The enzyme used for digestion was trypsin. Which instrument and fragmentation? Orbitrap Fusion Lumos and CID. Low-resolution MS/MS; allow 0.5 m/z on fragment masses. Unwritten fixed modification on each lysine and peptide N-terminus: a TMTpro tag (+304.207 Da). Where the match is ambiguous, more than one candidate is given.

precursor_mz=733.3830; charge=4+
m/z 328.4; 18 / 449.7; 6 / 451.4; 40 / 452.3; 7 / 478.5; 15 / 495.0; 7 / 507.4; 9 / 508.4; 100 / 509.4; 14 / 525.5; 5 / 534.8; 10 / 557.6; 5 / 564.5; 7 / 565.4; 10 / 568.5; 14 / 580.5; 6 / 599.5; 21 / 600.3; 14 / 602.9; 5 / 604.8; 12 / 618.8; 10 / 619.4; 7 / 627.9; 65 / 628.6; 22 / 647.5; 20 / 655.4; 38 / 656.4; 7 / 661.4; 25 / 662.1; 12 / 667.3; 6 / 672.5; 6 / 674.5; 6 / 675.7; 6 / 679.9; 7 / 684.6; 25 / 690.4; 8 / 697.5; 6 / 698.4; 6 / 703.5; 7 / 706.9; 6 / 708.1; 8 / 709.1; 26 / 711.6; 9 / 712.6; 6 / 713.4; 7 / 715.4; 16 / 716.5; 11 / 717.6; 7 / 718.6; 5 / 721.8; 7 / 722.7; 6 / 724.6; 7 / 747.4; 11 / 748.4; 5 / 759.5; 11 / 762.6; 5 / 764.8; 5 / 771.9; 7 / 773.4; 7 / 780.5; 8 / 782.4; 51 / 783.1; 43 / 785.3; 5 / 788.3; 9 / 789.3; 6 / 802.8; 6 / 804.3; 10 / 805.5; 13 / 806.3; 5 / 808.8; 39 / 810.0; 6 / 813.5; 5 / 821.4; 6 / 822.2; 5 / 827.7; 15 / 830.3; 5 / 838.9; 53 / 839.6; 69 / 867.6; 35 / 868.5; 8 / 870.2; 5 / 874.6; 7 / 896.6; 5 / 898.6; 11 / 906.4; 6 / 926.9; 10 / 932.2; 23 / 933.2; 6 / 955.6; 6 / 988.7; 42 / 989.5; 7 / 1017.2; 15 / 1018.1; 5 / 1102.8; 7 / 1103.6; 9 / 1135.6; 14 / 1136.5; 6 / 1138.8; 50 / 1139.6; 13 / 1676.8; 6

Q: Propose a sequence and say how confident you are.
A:
1. DLNPEDFWEIIGELGDGAFGK	99%

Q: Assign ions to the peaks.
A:
- y3++, 328.4
- y1, 451.4
- y1 isotope, 452.3
- y7++, 478.5
- y2, 508.4
- y2 isotope, 509.4
- y8++, 534.8
- b7++, 568.5
- y9++, 599.5
- y10++, 627.9
- b3, 647.5
- y3, 655.4
- y3 isotope, 656.4
- b8++, 661.4
- y11++, 684.6
- b10++, 782.4
- y13++, 805.5
- b11++, 838.9
- b12++, 867.6
- y6, 898.6
- b13++, 932.2
- y7, 955.6
- b14++ or b6, 988.7
- b15++, 1017.2
- b7, 1135.6
- b7 isotope, 1136.5
- b18++, 1138.8
- b11, 1676.8

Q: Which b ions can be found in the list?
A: b3, b7, b8, b10, b11, b12, b13, b15 and b18.

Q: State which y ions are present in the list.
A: y1, y2, y3, y6, y7, y8, y9, y10, y11 and y13.

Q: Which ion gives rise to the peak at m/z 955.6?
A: The signal at m/z 955.6 corresponds to y7, namely the last 7 residues (GDGAFGK), charge 1+.

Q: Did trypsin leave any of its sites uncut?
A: The peptide contains none.